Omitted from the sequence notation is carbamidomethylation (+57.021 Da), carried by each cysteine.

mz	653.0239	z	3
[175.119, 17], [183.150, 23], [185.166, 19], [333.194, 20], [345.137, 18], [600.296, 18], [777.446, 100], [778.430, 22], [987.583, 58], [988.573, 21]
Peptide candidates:
1) AAIDGTAIDAAPLPPHIWK 60%
Peak labels: 333.194 [y2], 600.296 [b7], 777.446 [y6], 987.583 [y8]

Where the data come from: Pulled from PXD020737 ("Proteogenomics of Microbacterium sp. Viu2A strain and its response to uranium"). organism=Microbacterium sp. Recorded for this sample: strain: Viu2A. Proteins were digested with trypsin. Data were collected on Q Exactive HF.